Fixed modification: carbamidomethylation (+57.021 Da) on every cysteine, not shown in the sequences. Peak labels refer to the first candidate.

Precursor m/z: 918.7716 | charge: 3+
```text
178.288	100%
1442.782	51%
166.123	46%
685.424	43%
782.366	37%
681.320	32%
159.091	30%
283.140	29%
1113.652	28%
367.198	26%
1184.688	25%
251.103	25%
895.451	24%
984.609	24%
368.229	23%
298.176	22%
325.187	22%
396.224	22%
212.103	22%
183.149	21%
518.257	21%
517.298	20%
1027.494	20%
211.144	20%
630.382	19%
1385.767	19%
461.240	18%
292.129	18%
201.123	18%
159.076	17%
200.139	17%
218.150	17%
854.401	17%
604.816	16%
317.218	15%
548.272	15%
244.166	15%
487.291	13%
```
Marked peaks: 218.150 (y2 +AK); 518.257 (y5 +AND); 681.320 (y6 +Y); 782.366 (y7 +T); 895.451 (y8 +L); 292.129 (b3 +YAG); 200.139 (y2-H2O); 201.123 (y2-NH3)
ID: YAGMTTLEAGGITGEYLMLTYANDAK
Probability: 0.60

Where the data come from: The sample was prepared from Escherichia coli. Sample details: run type: fraction series; strain: K12; material: affinity pull-down eluate from cell lysate; genotype: SPA-tagged nusG; treatment: anti-FLAG pull-down, bait NusG; extract: sulfo-SDA crosslinked tryptic peptides, peptide size exclusion fraction; fraction: SEC fraction 07. Proteins were proteolysed with trypsin. The mass spectrometer was Orbitrap Fusion Lumos.